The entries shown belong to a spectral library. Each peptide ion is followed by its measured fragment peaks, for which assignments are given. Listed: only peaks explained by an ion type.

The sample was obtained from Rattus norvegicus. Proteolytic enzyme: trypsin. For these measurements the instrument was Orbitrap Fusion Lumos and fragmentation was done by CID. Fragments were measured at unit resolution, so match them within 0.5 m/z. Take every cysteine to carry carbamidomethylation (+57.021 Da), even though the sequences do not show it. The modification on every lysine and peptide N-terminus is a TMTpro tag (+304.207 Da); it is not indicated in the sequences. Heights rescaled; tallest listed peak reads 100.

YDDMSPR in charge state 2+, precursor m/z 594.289
<peaks>
255.23; 6% [y2-NH3]
272.26; 2% [y2]
468.25; 5% [b1]
472.21; 7% [y4-H2O]
490.27; 100% [y4]
491.18; 15% [y4 isotope]
583.38; 32% [b2]
584.33; 3% [b2 isotope]
585.34; 19% [prec-H2O++]
605.32; 21% [y5]
606.35; 4% [y5 isotope]
698.38; 98% [b3]
699.40; 16% [b3 isotope]
720.32; 3% [y6]
829.36; 3% [b4]
898.45; 2% [b5-H2O]
916.43; 12% [b5]
917.46; 2% [b5 isotope]
1013.43; 2% [b6]
</peaks>
Estimated confidence: 99%

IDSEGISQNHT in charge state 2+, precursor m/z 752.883
<peaks>
418.35; 32% [b1]
533.37; 100% [b2]
534.40; 48% [b2 isotope]
569.25; 13% [y5-NH3]
586.27; 31% [y5]
620.38; 17% [b3]
721.57; 75% [a4]
738.39; 21% [y7-H2O]
806.46; 22% [b5]
919.59; 54% [b6]
955.47; 16% [y9-NH3]
972.52; 24% [y9]
1006.51; 14% [b7]
1117.62; 18% [b8-NH3]
1134.65; 16% [b8]
1248.70; 25% [b9]
</peaks>
Estimated confidence: 99%